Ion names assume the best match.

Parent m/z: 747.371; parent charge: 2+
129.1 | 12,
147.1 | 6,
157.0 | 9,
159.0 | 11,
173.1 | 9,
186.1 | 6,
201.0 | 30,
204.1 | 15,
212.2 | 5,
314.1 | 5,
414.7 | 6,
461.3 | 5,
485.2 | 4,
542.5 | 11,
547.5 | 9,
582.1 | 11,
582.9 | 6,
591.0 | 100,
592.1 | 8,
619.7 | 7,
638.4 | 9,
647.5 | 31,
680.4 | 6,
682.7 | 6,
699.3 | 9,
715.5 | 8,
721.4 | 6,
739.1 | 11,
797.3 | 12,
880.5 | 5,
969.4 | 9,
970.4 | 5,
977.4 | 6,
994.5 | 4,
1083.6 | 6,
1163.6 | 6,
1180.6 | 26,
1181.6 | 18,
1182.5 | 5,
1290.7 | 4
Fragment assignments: 591.0: y12 2+, 647.5: y13 2+, 201.0: b2, 1180.6: y12, 1181.6: y12 iso1, 204.1: y2, 797.3: y8, 129.1: y1-H2O, 582.1: b6, 542.5: y11 2+, 638.4: y13-H2O 2+, 173.1: a2, 969.4: y10, 1163.6: y12-NH3, 147.1: y1, 680.4: b7-NH3, 1083.6: y11, 186.1: y2-H2O, 314.1: b3, 461.3: y5, 970.4: y10 iso1, 485.2: y10 2+, 1290.7: b13
Assignment: AELPNGDHAQSGLGK - 0.99
Modifications: none
Molecular formula: C62H100N20O23
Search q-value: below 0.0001
Protein: Brefeldin A-inhibited guanine nucleotide-exchange protein 2 (Arfgef2, A2A5R2)
Measured neutral mass: 1492.727 Da
Order not shown by the fragments: A1-E2, H8-Q10, S11-L13

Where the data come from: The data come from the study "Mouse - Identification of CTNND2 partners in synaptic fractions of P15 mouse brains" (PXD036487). The sample material stems from Mus musculus. Brain subcellular fractionation gave CHAPS-solubilised synaptic membranes; co-IP used anti-CTNND2 or IgG cross-linked to protein G magnetic beads; on-bead trypsin/LysC digestion; C18 StageTip desalting; LC-MS/MS on an Orbitrap Fusion. Sample conditions: strain: Swiss; material: brain synaptic membrane fraction; time: postnatal day 15. Digestion: trypsin. MS instrument: Orbitrap Fusion | fragmentation: HCD. Expect fragment mass errors of up to 0.5 m/z.